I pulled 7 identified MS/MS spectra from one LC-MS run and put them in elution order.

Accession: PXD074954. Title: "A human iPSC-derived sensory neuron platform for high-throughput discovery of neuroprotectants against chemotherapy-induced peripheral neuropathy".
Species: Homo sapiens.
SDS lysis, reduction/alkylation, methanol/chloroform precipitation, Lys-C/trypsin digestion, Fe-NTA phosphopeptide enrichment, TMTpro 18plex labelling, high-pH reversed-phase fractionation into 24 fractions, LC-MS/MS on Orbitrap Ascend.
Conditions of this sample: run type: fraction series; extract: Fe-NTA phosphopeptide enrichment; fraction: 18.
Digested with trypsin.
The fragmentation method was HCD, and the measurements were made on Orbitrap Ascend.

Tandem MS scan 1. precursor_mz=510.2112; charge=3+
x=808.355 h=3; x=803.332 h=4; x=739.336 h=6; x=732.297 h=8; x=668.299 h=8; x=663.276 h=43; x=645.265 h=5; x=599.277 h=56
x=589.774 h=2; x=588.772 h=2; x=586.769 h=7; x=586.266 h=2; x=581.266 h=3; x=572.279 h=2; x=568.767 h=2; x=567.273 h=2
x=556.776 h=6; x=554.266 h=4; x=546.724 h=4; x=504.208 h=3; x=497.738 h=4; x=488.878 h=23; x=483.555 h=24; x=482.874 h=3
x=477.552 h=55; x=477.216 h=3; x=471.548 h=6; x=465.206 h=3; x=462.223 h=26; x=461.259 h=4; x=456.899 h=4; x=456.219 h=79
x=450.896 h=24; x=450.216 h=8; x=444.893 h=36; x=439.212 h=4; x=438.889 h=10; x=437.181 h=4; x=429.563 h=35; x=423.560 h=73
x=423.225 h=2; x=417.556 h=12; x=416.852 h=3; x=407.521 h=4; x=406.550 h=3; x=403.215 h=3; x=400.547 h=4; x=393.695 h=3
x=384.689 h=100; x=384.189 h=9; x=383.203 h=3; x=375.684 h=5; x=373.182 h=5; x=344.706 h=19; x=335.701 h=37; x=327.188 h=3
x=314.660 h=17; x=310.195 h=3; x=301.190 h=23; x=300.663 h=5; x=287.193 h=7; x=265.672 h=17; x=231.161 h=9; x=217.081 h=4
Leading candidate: [+304.2071]-RS[+79.9663]AS[+79.9663]PERM[+15.9949]D, 0.99
PTMs: a TMTpro tag on the N-terminus, phosphorylation on S2, phosphorylation on S4 and oxidation on M8 | Calculated mass: 1527.6115 Da | Bond coverage: 4 of 8 | Organism: Homo sapiens | Observed mass: 1527.612 Da
Assignments: 437.18 [y3 +RM[+15.9949]D] | 663.28 [y5 +PE] | 231.16 [b1^2 +[+304.2071]-R] | 314.66 [b2^2 +S[+79.9663]] | 546.72 [b6^2] | 217.08 [y2-CH4SO] | 373.18 [y3-CH4SO] | 599.28 [y5-CH4SO] | 645.27 [y5-H2O] | 732.30 [y6-H3PO4] | 803.33 [y7-H3PO4] | 265.67 [b2-H3PO4^2] | 301.19 [b3-H3PO4^2] | 384.69 [b4-H3PO4^2] | 497.74 [b6-H3PO4^2] | 477.55 [p-H3PO4^3] | 488.88 [p-CH4SO^3] | 504.21 [p-H2O^3] | 383.20 [int. PER]

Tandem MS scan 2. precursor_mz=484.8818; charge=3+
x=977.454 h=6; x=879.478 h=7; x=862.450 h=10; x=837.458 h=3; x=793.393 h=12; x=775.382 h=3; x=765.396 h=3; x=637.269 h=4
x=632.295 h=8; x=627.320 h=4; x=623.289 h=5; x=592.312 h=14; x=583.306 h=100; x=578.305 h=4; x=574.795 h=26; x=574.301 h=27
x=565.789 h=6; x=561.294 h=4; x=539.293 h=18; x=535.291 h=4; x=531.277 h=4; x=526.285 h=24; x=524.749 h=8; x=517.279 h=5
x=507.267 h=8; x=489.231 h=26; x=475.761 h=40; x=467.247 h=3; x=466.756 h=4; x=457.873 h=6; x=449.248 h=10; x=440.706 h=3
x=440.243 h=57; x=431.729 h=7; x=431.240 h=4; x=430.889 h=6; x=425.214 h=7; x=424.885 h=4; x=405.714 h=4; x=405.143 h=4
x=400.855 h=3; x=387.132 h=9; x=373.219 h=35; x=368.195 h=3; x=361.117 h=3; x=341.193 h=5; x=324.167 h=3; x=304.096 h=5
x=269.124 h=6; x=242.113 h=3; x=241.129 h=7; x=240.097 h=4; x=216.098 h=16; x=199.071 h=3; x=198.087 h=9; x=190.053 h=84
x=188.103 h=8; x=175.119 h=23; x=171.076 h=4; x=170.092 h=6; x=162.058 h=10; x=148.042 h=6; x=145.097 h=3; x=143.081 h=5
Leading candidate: [+42.0106]-M[+15.9949]NTAPSRPS[+79.9663]PTR, 0.98
PTMs: acetylation on the N-terminus, oxidation on M1 and phosphorylation on S9 | Calculated mass: 1451.6228 Da | Bond coverage: 8 of 11 | Organism: Homo sapiens | Observed mass: 1451.624 Da
Assignments: 175.12 [y1 +R] | 373.22 [y3 +PT] | 637.27 [y5 +PS[+79.9663]] | 440.71 [y7^2 +SR] | 977.45 [y8 +P] | 489.23 [y8^2] | 524.75 [y9^2 +A] | 632.30 [y11^2 +NT] | 190.05 [b1 +[+42.0106]-M[+15.9949]] | 304.10 [b2 +N] | 405.14 [b3 +T] | 539.29 [y5-H3PO4] | 879.48 [y8-H3PO4] | 440.24 [y8-H3PO4^2] | 475.76 [y9-H3PO4^2] | 526.29 [y10-H3PO4^2] | 583.31 [y11-H3PO4^2] | 623.29 [y11-H2O^2] | 240.10 [b2-CH4SO] | 387.13 [b3-H2O] | 162.06 [a1] | 188.10 [int. NT-CO] | 198.09 [int. NT-H2O] | 216.10 [int. NT] | 341.19 [int. PSR]

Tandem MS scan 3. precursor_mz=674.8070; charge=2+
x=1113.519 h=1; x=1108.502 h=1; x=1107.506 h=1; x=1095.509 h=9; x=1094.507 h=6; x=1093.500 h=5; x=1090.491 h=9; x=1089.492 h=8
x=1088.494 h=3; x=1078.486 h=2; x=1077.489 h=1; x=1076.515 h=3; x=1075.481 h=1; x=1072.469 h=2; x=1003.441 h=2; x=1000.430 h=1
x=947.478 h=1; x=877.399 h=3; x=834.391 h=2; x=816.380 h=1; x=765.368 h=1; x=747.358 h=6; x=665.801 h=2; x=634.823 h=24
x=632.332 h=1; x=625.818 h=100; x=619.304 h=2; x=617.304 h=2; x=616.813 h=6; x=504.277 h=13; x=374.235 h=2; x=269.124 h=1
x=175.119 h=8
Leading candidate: [+304.2071]-S[+79.9663]GNSDSIER, 0.95
PTMs: a TMTpro tag on the N-terminus and phosphorylation on S1 | Calculated mass: 1347.5992 Da | Bond coverage: 4 of 8 | Organism: Homo sapiens | Observed mass: 1347.599 Da
Assignments: 175.12 [y1 +R] | 504.28 [y4 +SIE] | 619.30 [y5 +D] | 877.40 [y8 +GNS] | 632.33 [b4-H3PO4] | 747.36 [b5-H3PO4] | 834.39 [b6-H3PO4] | 947.48 [b7-H3PO4] | 1076.52 [b8-H3PO4] | 625.82 [p-H3PO4^2] | 665.80 [p-H2O^2]

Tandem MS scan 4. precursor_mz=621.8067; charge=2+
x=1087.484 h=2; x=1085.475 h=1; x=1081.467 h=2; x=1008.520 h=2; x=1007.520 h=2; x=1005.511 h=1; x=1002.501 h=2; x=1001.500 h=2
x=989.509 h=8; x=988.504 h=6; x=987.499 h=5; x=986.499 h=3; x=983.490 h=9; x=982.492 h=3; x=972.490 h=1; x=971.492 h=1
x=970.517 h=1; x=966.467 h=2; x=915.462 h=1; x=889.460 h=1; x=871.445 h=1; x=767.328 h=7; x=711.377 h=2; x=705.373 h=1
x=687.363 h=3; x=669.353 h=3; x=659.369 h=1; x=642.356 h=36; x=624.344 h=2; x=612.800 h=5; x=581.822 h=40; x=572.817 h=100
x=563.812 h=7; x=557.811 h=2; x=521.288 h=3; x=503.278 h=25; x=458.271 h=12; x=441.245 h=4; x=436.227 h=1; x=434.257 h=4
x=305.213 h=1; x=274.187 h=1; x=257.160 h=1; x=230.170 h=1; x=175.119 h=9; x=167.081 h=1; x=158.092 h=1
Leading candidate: [+304.2071]-ES[+79.9663]PSPSVR, 0.95
PTMs: a TMTpro tag on the N-terminus and phosphorylation on S2 | Calculated mass: 1241.5978 Da | Bond coverage: 5 of 7 | Organism: Homo sapiens | Observed mass: 1241.599 Da
Assignments: 175.12 [y1 +R] | 274.19 [y2 +V] | 458.27 [y4 +PS] | 642.36 [y6 +PS] | 434.26 [b1 +[+304.2071]-E] | 158.09 [y1-NH3] | 257.16 [y2-NH3] | 441.25 [y4-NH3] | 624.34 [y6-H2O] | 711.38 [y7-H3PO4] | 503.28 [b2-H3PO4] | 687.36 [b4-H3PO4] | 767.33 [b4-H2O] | 871.45 [b6-H3PO4] | 970.52 [b7-H3PO4] | 572.82 [p-H3PO4^2] | 612.80 [p-H2O^2] | 305.21 [intact tag]

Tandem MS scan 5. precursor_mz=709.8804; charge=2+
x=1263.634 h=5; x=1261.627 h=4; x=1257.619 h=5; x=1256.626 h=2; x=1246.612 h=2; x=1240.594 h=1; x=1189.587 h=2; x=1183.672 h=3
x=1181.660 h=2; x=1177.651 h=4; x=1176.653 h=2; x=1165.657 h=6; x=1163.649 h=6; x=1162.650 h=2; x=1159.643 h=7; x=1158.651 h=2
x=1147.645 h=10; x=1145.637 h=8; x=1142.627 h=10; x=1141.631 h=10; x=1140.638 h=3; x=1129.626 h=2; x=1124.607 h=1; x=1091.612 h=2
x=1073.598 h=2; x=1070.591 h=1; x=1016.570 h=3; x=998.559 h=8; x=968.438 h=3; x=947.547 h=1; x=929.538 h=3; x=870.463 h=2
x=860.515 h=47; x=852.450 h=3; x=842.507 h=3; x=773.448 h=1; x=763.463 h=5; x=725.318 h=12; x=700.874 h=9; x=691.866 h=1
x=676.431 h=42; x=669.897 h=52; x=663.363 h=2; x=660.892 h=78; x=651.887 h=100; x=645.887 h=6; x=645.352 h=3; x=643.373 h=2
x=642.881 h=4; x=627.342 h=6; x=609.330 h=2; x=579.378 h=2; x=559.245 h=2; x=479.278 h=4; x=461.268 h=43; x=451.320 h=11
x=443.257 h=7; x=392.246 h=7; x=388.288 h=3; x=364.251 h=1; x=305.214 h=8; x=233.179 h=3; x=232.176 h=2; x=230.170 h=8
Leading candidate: [+304.2071]-SS[+79.9663]PSPQK[+304.2071], 0.95
PTMs: a TMTpro tag on the N-terminus, phosphorylation on S2 and a TMTpro tag on K7 | Calculated mass: 1417.7463 Da | Bond coverage: 6 of 6 | Observed mass: 1417.746 Da
Assignments: 451.32 [y1 +K[+304.2071]] | 579.38 [y2 +Q] | 676.43 [y3 +P] | 763.46 [y4 +S] | 860.52 [y5 +P] | 392.25 [b1 +[+304.2071]-S] | 559.25 [b2 +S[+79.9663]] | 968.44 [b6] | 842.51 [y5-H2O] | 929.54 [y6-H3PO4] | 461.27 [b2-H3PO4] | 645.35 [b4-H3PO4] | 725.32 [b4-H2O] | 870.46 [b6-H3PO4] | 364.25 [a1] | 660.89 [p-H3PO4^2] | 700.87 [p-H2O^2] | 305.21 [intact tag]

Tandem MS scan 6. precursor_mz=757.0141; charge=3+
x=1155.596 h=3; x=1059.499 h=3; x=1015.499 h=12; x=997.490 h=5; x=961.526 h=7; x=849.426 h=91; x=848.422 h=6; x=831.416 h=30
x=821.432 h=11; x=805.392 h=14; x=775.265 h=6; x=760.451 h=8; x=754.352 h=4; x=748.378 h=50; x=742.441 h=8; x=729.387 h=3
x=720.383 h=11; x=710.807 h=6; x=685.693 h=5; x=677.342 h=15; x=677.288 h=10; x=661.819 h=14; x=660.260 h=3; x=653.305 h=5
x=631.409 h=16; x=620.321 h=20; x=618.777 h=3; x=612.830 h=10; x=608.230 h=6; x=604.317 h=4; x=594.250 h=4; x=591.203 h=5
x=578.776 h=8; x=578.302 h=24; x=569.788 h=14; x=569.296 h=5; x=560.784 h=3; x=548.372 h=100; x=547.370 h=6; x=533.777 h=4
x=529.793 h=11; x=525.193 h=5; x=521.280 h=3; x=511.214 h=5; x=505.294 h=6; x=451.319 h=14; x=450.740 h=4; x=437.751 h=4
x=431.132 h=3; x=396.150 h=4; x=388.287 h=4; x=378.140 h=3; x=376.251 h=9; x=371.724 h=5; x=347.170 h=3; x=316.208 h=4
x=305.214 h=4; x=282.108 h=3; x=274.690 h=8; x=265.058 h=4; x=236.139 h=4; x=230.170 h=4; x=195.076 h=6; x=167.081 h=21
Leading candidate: [+304.2071]-AEDGATPS[+79.9663]PSNET[+79.9663]PK[+304.2071], 0.99
PTMs: a TMTpro tag on the N-terminus, phosphorylation on S8, phosphorylation on T13 and a TMTpro tag on K15 | Calculated mass: 2268.0209 Da | Bond coverage: 11 of 14 | Organism: Homo sapiens | Observed mass: 2268.020 Da
Assignments: 451.32 [y1 +K[+304.2071]] | 548.37 [y2 +P] | 274.69 [y2^2] | 729.39 [y3 +T[+79.9663]] | 1059.50 [y6 +SNE] | 578.78 [y7^2 +P] | 710.81 [y9^2 +PS[+79.9663]] | 376.25 [b1 +[+304.2071]-A] | 505.29 [b2 +E] | 620.32 [b3 +D] | 677.34 [b4 +G] | 748.38 [b5 +A] | 849.43 [b6 +T] | 631.41 [y3-H3PO4] | 316.21 [y3-H3PO4^2] | 760.45 [y4-H3PO4] | 437.75 [y5-H3PO4^2] | 961.53 [y6-H3PO4] | 529.79 [y7-H3PO4^2] | 661.82 [y9-H3PO4^2] | 831.42 [b6-H2O] | 1015.50 [b8-H3PO4] | 720.38 [a5] | 821.43 [a6] | 265.06 [int. PS[+79.9663]] | 305.21 [intact tag]

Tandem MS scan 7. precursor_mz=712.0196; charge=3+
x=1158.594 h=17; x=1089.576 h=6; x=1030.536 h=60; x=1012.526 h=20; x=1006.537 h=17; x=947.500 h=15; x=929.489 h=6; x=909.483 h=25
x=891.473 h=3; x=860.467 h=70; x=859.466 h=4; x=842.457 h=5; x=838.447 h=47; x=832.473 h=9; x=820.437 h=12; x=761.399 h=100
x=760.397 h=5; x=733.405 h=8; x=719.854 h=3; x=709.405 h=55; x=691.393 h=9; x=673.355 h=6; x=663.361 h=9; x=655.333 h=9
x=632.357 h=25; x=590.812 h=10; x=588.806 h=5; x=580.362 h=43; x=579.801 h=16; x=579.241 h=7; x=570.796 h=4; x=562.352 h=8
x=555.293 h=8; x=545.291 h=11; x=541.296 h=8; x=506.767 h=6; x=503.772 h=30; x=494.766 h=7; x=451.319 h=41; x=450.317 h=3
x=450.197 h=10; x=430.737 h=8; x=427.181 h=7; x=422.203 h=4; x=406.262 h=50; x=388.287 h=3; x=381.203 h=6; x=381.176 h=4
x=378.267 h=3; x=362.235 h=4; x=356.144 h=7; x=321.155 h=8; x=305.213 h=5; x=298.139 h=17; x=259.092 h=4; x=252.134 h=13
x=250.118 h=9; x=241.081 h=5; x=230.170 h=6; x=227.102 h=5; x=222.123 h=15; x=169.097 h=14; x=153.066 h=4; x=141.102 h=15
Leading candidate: [+304.2071]-TPEEVST[+79.9663]PAEEEK[+304.2071], 0.99
PTMs: a TMTpro tag on the N-terminus, phosphorylation on T7 and a TMTpro tag on K13 | Calculated mass: 2133.0376 Da | Bond coverage: 11 of 12 | Organism: Homo sapiens | Observed mass: 2133.037 Da
Assignments: 451.32 [y1 +K[+304.2071]] | 580.36 [y2 +E] | 709.41 [y3 +E] | 838.45 [y4 +E] | 909.48 [y5 +A] | 1006.54 [y6 +P] | 503.77 [y6^2] | 406.26 [b1 +[+304.2071]-T] | 632.36 [b3 +PE] | 761.40 [b4 +E] | 860.47 [b5 +V] | 947.50 [b6 +S] | 562.35 [y2-H2O] | 691.39 [y3-H2O] | 820.44 [y4-H2O] | 891.47 [y5-H2O] | 494.77 [y6-H2O^2] | 1089.58 [y7-H3PO4] | 545.29 [y7-H3PO4^2] | 588.81 [y8-H3PO4^2] | 842.46 [b5-H2O] | 929.49 [b6-H2O] | 1030.54 [b7-H3PO4] | 378.27 [a1] | 733.41 [a4] | 832.47 [a5] | 141.10 [int. PA-CO] | 169.10 [int. PA] | 227.10 [int. PE] | 241.08 [int. EE-H2O] | 259.09 [int. EE] | 298.14 [int. PAE] | 356.14 [int. PEE] | 427.18 [int. PAEE] | 305.21 [intact tag]